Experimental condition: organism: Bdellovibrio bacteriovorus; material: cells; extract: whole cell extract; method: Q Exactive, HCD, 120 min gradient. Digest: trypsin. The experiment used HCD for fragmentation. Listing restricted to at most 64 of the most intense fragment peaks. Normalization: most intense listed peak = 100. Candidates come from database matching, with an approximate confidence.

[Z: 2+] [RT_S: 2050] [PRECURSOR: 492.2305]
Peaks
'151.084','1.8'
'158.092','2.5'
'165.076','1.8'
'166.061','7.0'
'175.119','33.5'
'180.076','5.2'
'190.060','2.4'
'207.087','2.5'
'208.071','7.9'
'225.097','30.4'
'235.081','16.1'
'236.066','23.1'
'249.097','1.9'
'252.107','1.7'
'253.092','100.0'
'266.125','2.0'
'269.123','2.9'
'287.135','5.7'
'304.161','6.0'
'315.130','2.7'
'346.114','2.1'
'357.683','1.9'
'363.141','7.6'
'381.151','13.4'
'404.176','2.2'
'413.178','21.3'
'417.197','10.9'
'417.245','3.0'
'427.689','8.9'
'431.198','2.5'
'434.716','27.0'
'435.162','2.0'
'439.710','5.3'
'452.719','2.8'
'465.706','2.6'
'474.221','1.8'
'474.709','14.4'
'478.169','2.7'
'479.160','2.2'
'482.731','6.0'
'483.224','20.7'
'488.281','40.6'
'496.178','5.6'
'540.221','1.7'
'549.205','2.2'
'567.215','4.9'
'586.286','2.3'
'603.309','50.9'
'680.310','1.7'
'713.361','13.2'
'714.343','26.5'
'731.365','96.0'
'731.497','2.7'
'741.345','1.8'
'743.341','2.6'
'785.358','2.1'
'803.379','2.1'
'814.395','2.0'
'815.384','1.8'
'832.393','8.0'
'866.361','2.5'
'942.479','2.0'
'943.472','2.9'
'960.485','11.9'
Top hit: DHQDALER, probability 99%
PTMs: none
Elemental formula: C39H62N14O16
Mass error: -0.4 ppm
Explained intensity: 73%
Cleavages seen: 7 of 7
Protein: ATP-dependent zinc metalloprotease FtsH 1 (ftsH1, Q6MLS7)
Taxon: Bdellovibrio bacteriovorus
Assigned peaks:
* 158.092 = y1-17
* 175.119 = y1
* 225.097 = a2
* 235.081 = b2-18
* 253.092 = b2
* 266.125 = int. HQ
* 287.135 = y2-17
* 304.161 = y2
* 315.130 = int. QDA
* 363.141 = b3-18
* 381.151 = b3
* 417.245 = y3
* 434.716 = y7^2
* 478.169 = b4-18
* 483.224 = parent-18^2
* 488.281 = y4
* 496.178 = b4
* 549.205 = b5-18
* 567.215 = b5
* 586.286 = y5-17
* 603.309 = y5
* 713.361 = y6-18
* 714.343 = y6-17
* 731.365 = y6